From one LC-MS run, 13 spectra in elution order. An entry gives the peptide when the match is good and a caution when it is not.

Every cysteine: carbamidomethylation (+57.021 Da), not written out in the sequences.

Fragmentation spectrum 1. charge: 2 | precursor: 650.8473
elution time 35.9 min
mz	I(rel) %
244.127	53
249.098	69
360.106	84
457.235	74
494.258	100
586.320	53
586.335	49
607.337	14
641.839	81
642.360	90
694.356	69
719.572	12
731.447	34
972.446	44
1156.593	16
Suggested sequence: EHLDKAIEAFK
P(correct): 90%
Chemical formula: C59H93N15O18; Intensity explained: 52%; Protein match: 2-amino-3-ketobutyrate coenzyme A ligase (bgl, A6YIH9); Precursor neutral mass: 1299.680 Da
Annotated peaks:
494.258 y4
641.839 parent-H2O 2+
249.098 b2-H2O
694.356 b6
244.127 DK internal
586.320 y10 2+
607.337 y5

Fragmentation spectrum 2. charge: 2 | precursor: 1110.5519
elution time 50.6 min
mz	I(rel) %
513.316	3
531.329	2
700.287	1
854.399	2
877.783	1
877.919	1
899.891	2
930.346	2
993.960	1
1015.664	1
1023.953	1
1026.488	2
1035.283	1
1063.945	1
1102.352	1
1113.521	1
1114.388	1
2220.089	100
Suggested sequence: NKNISTSSDPDGNYTLQLPR
P(correct): 60%
Precursor neutral mass: 2219.089 Da
Annotated peaks:
2220.089 parent
513.316 y4
854.399 b16 2+
1026.488 b10-H2O

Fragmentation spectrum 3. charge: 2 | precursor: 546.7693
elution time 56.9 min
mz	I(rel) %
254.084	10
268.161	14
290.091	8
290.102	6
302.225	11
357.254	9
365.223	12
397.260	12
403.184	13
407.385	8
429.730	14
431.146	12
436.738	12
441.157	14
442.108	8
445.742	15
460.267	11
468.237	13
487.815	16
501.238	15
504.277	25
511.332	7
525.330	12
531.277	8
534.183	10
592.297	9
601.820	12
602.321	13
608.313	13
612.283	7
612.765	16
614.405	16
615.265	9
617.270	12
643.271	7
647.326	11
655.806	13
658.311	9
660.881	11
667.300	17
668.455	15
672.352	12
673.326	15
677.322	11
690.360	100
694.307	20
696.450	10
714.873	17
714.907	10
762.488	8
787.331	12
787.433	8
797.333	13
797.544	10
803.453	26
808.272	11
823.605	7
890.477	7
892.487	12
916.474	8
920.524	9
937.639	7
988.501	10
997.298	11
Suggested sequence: DSSLWTIDR
P(correct): 95%
Chemical formula: C47H73N13O17; Intensity explained: 25%; Protein match: Proline iminopeptidase (fpaP, A5FIF5); Precursor neutral mass: 1091.524 Da
Annotated peaks:
690.360 y5
504.277 y4
445.742 y7 2+
673.326 y5-NH3
403.184 b4
672.352 y5-H2O
436.738 y7-H2O 2+
890.477 y7
290.102 b3

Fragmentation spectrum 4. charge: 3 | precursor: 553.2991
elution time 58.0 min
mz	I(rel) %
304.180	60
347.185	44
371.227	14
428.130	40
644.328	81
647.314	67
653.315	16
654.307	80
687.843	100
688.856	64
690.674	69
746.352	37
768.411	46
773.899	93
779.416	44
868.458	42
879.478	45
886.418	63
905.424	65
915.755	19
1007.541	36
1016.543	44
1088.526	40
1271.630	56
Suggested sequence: LGISPSSHIIIYDDK
P(correct): 90%
Chemical formula: C75H120N18O24; Intensity explained: 27%; Protein match: Rhodanese domain protein (Fjoh_2623, A5FGL9); Precursor neutral mass: 1656.875 Da
Annotated peaks:
687.843 y12 2+
644.328 y11 2+
879.478 y7
779.416 b8
1016.543 y8
653.315 y5
371.227 b4

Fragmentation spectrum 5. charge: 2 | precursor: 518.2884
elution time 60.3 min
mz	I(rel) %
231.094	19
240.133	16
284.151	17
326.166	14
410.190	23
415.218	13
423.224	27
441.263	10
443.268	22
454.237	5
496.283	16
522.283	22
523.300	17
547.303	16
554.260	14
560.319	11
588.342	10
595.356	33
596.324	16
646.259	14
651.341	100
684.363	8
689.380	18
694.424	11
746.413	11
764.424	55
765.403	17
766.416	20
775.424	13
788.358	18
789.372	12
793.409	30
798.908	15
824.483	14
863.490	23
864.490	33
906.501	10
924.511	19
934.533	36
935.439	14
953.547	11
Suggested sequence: TAVLEVFEK
P(correct): 99%
Chemical formula: C48H78N10O15; Intensity explained: 41%; Protein match: Fur family transcriptional regulator, ferric uptake regulator (SAMN05444388_108109, A0A1M6PK40); Precursor neutral mass: 1034.562 Da
Annotated peaks:
651.341 y5
764.424 y6
934.533 y8
595.356 b6-H2O
423.224 y3
863.490 y7
522.283 y4
496.283 b5-H2O
326.166 y5 2+
746.413 y6-H2O

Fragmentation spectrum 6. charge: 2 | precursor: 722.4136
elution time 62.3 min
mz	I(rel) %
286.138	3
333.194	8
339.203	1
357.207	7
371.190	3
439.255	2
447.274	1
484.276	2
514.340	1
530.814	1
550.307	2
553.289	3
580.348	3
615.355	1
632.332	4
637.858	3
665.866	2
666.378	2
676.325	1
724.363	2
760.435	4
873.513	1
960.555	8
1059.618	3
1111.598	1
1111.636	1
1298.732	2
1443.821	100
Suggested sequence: IGDVVSLKGEIWK
P(correct): 99%
Chemical formula: C67H110N16O19; Intensity explained: 84%; Protein match: DUF3221 domain-containing protein (SAMN05444388_11147, A0A1M5TA85); Precursor neutral mass: 1442.813 Da
Annotated peaks:
1443.821 parent
333.194 y2
960.555 y8
632.332 y5
760.435 y6
1059.618 y9
286.138 b3
553.289 b6-H2O
371.190 GDVV internal
666.378 b7-H2O
665.866 y12 2+
484.276 b5
1111.636 b11
873.513 y7

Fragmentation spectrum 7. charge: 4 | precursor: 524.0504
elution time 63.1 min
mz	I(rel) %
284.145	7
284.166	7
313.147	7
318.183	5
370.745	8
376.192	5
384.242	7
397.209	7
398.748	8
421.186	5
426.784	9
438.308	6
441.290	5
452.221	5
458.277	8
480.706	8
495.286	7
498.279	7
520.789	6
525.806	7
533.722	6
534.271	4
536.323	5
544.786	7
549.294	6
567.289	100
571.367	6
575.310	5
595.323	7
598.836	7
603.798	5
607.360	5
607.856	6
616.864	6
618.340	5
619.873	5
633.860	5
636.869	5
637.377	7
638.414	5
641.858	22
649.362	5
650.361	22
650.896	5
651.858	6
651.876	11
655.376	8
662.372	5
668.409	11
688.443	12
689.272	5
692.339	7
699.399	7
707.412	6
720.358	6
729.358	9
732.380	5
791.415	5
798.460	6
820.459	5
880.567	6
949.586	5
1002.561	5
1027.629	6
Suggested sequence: KNSKPLVIFGESILPGEHK
P(correct): 99%
Chemical formula: C96H157N25O27; Intensity explained: 44%; Protein match: Succinylglutamate desuccinylase (BKM63_04800, A0A1J7CPL9); Precursor neutral mass: 2092.172 Da
Annotated peaks:
567.289 y5
641.858 b12-H2O 2+
668.409 b6
458.277 b4
384.242 b7 2+
284.145 y5 2+
284.166 y2
397.209 LPGE internal
313.147 b3-NH3
598.836 b11-NH3 2+
707.412 b13 2+
880.567 b8
438.308 KPLV internal
1027.629 b9
607.360 b11 2+
318.183 IFG internal
421.186 PGEH internal
452.221 y4-H2O
662.372 y6-H2O

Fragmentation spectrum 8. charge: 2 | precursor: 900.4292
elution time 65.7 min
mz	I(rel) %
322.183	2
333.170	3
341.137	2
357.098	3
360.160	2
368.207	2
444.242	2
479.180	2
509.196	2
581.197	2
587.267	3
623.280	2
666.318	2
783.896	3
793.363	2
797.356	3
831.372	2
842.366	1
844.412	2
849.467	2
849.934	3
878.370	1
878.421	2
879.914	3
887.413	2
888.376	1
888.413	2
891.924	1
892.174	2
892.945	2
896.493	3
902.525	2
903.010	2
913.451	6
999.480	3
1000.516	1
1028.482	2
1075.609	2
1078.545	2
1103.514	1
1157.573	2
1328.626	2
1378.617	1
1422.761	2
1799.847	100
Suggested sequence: DVGSIDGKDISFEDFR
P(correct): 90%
Chemical formula: C78H118N20O29; Intensity explained: 63%; Precursor neutral mass: 1798.844 Da
Annotated peaks:
1799.847 parent
913.451 y7
587.267 b6
322.183 y2
793.363 y14 2+
1028.482 y8
887.413 b9
1328.626 y11
891.924 parent-NH3 2+

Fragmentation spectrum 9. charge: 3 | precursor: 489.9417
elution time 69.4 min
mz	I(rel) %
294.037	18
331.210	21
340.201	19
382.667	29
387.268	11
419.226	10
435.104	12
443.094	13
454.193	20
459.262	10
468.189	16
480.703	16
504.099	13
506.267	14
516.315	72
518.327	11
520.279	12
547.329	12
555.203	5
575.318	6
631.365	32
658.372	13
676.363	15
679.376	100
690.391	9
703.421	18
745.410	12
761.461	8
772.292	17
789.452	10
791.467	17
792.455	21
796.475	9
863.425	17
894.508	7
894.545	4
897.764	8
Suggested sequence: KFVAETIYEIVR
P(correct): 90%
Chemical formula: C69H110N16O19; Intensity explained: 36%; Precursor neutral mass: 1466.803 Da
Annotated peaks:
679.376 y5
516.315 y4
792.455 y6
676.363 b6
387.268 y3
789.452 b7
575.318 b5

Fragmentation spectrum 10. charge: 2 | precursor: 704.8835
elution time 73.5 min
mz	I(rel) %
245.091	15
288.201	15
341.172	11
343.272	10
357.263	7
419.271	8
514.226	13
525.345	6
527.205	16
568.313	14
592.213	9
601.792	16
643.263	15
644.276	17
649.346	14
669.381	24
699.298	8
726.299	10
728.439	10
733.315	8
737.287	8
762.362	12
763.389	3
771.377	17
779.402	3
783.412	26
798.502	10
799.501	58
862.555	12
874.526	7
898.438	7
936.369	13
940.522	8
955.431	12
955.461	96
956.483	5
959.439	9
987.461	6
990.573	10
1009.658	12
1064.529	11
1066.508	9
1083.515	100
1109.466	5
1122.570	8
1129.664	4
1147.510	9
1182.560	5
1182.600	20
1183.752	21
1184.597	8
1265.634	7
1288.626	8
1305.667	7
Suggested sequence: LIVQGDNFSFLR
P(correct): 99%
Chemical formula: C65H101N17O18; Intensity explained: 38%; Protein match: DNA 3'-5' helicase (SAMN05444388_11650, A0A1M5V8W7); Precursor neutral mass: 1407.752 Da
Annotated peaks:
1083.515 y9
955.461 y8
783.412 y6
669.381 y5
1182.600 y10
288.201 y2
1066.508 y9-NH3
898.438 y7
956.483 b9-H2O

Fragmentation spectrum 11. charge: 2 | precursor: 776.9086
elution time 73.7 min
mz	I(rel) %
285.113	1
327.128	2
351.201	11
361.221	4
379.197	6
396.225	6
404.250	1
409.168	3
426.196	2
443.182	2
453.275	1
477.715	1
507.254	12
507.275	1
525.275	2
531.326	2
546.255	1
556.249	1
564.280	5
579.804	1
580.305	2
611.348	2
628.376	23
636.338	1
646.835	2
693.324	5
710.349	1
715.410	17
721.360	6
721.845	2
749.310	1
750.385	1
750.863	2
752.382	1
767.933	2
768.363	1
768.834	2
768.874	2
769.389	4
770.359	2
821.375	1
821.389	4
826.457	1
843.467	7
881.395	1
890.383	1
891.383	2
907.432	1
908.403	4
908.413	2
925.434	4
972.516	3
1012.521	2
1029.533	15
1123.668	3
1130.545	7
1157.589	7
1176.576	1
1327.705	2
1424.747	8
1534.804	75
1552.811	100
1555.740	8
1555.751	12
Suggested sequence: YGNVIYTNPDRIK
P(correct): 90%
Chemical formula: C70H109N19O21; Intensity explained: 36%; Protein match: Adenylate kinase and related kinase-like protein (Fjoh_3248, A5FEV5); Precursor neutral mass: 1551.803 Da
Annotated peaks:
1552.811 parent
628.376 y5
843.467 y7
693.324 b6-NH3
925.434 b8
908.413 b8-NH3
531.326 y4
611.348 y5-NH3
710.349 b6
907.432 b8-H2O

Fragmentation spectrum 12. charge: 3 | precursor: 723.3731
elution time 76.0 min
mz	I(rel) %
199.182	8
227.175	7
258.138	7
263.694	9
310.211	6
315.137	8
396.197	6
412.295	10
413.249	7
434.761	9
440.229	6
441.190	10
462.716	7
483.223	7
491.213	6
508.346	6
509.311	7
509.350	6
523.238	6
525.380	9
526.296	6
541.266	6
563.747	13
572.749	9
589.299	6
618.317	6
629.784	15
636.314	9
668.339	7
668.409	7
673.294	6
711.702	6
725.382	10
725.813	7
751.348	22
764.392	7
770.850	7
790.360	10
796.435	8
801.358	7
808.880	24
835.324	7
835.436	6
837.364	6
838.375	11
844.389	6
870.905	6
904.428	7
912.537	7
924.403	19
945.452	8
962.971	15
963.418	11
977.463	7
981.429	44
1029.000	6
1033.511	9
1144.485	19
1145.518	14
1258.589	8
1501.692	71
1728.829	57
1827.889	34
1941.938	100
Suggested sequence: LLNVLNPFLYGSSSYHSEK
P(correct): 90%
Chemical formula: C100H150N24O30; Intensity explained: 53%; Protein match: Uncharacterized protein (SAMN05444388_10779, A0A1M5QL58); Precursor neutral mass: 2167.097 Da
Annotated peaks:
1941.938 y17
1501.692 y13
1728.829 y15
981.429 y9
1827.889 y16
751.348 y13 2+
1144.485 y10
924.403 y8
563.747 y10-H2O 2+
963.418 y9-H2O
572.749 y10 2+
199.182 a2
483.223 y4-NH3
227.175 b2
491.213 y9 2+
837.364 y7

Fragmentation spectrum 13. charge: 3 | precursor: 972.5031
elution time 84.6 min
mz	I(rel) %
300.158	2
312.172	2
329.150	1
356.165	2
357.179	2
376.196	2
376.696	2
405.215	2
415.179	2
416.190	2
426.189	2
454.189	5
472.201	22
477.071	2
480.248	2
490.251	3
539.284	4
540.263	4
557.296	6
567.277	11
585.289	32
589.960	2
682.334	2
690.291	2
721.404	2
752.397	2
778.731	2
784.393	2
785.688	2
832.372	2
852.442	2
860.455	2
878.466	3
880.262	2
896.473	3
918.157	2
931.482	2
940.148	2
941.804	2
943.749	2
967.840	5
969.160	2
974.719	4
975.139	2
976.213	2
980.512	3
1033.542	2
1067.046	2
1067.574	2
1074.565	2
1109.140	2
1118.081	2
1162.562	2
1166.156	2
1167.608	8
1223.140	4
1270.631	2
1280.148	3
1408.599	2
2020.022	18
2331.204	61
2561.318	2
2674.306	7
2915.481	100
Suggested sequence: AGIDDLPTIPIVLSEWTDIDPENVHR
P(correct): 90%
Chemical formula: C130H203N33O43; Intensity explained: 73%; Protein match: Multicopper oxidase, type 3 (Fjoh_3078, A5FFC4); Precursor neutral mass: 2914.487 Da
Annotated peaks:
2915.481 parent
2331.204 y20
585.289 b6
472.201 b5
2020.022 y17
567.277 b6-H2O
2674.306 y23
557.296 a6
454.189 b5-H2O
896.473 b9
878.466 b9-H2O
490.251 y8 2+
1280.148 y22 2+
1067.046 y18 2+
312.172 y2
376.196 y6 2+
682.334 b7
357.179 b4

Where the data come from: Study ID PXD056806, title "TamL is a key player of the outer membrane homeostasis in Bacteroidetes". Sample species: Flavobacterium johnsoniae. Sample conditions: medium: CYE medium. Enzyme used for proteolysis: trypsin. The measurements were made on timsTOF Pro.